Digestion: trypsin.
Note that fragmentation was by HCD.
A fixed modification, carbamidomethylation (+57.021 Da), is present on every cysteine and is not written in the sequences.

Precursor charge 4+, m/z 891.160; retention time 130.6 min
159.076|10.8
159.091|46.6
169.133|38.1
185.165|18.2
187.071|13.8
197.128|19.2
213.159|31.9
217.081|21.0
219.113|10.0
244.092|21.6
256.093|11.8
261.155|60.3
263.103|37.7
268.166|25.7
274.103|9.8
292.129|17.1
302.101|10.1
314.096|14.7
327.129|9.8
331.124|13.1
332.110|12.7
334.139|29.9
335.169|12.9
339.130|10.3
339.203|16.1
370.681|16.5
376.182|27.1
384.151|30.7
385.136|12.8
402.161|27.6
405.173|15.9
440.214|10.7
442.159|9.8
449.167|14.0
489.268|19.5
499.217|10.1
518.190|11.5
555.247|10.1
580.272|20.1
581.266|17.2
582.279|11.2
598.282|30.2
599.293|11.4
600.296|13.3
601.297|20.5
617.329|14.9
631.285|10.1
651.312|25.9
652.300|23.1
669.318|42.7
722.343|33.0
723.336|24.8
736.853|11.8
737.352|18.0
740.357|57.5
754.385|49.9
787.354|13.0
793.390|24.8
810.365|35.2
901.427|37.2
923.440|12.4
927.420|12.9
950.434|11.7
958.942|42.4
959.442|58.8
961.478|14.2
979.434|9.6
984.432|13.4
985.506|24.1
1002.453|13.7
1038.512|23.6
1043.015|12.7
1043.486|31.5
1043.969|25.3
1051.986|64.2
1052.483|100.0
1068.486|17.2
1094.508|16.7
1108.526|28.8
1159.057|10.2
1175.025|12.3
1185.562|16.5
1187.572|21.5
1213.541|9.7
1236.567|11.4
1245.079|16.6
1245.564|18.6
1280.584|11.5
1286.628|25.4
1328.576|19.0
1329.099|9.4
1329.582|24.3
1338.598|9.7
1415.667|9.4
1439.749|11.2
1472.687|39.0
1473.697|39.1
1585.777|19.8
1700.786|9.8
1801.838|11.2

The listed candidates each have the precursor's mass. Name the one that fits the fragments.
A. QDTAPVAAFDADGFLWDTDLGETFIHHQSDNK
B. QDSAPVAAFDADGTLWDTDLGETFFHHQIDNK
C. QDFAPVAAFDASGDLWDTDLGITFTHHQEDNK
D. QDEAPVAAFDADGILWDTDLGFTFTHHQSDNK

(B)
Matches (b and y ions) = 7 for A, 32 for B, 4 for C and 4 for D.

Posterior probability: 99%
Fragment annotation: int(SA) 159.076, immonium W 159.091, int(PV-CO) 169.133, int(DA) 187.071, int(PV) 197.128, int(DT) 217.081, int(AF) 219.113, b2 244.092, int(DSA-H2O) 256.093, y2 261.155, int(FD) 263.103, int(APV) 268.166, int(DSA) 274.103, int(DAD) 302.101, b3-NH3 314.096, b3 331.124, int(DTD) 332.110, int(AFD) 334.139, int(APVA) 339.203, y3 376.182, b4-H2O 384.151, b4-NH3 385.136, b4 402.161, int(FDAD) 449.167, y4 489.268, b5 499.217, int(WDTD) 518.190, b6-H2O 580.272, b6-NH3 581.266, b6 598.282, y5-NH3 600.296, y15(3+) 601.297, y5 617.329, b7-H2O 651.312, b7-NH3 652.300, b7 669.318, b8-H2O 722.343, b8-NH3 723.336, y12(2+) 736.853, y6-NH3 737.352, b8 740.357, y6 754.385, y13(2+) 793.390, y15(2+) 901.427, y16-NH3(2+) 950.434, y16(2+) 958.942, y16(2+) M+1 959.442, b10-H2O 984.432, b10 1002.453, y8 1038.512, y17(2+) 1051.986, y17(2+) M+1 1052.483, y18(2+) 1108.526, y19(2+) 1159.057, y9 1185.562, y20(2+) 1187.572, y21-NH3(2+) 1236.567, y21(2+) 1245.079, y22(2+) 1280.584, y10 1286.628, b14-H2O 1328.576, y23-H2O(2+) 1329.099, b14-H2O M+1 1329.582, y11 1415.667, y12 1472.687, y12 M+1 1473.697, y13 1585.777, y14 1700.786, y15 1801.838